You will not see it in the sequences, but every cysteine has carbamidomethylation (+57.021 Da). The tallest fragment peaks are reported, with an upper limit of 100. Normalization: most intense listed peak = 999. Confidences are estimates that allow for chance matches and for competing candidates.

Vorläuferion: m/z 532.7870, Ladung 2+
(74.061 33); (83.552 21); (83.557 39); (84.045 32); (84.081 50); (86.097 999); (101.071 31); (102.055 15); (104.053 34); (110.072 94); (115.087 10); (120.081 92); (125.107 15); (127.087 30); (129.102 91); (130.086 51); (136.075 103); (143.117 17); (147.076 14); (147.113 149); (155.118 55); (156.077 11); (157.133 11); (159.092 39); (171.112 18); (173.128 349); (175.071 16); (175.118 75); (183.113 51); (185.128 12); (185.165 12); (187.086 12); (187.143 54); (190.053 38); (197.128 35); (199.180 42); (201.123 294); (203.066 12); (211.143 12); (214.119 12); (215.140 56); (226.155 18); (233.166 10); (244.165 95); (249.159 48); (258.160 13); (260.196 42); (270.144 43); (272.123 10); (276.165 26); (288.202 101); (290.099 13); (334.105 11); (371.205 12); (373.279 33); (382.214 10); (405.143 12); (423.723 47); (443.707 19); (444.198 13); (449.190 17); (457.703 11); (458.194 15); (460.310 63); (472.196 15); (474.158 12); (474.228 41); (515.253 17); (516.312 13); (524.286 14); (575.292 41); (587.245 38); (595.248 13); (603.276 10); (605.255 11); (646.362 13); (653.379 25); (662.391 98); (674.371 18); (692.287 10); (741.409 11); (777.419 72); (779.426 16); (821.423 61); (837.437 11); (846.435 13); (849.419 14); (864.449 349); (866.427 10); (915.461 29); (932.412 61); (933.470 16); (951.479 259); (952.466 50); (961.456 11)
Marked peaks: 84.08 Imm-K-NH3, 86.10 Imm-L/I, 104.05 Imm-M, 129.10 y1-H2O, 130.09 y1-NH3, 147.08 internal SS-CO, 147.11 y1, 173.13 a2, 175.07 internal SS, 183.11 b2-H2O, 201.12 b2, 203.07 internal SD, 260.20 y2, 270.14 b3-H2O, 290.10 internal SSD, 334.11 internal SDM, 373.28 y3, 405.14 internal SDMA, 423.72 y8-H2O²⁺, 460.31 y4, 587.25 b6-H2O, 605.26 b6, 662.39 y6, 692.29 b7, 777.42 y7, 846.44 y8-H2O, 864.45 y8, 933.47 y9-H2O, 951.48 y9
ID: LSSDMASLIK - confident, 99%
Calculated monoisotopic mass: 1063.5583 Da
Precursor mass error: +1.0 ppm

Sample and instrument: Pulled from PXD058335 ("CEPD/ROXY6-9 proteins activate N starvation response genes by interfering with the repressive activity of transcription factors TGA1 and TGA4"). Origin (species): Arabidopsis thaliana. Experimental condition: strain: Col-0; material: root; treatment: biotin 150 µM, 1 h; extract: streptavidin pull-down of biotinylated proteins. Proteins were proteolysed with trypsin. Note that the instrument was Q Exactive HF. Fragment m/z values are singly charged equivalents where a charge could be assigned, and as recorded otherwise.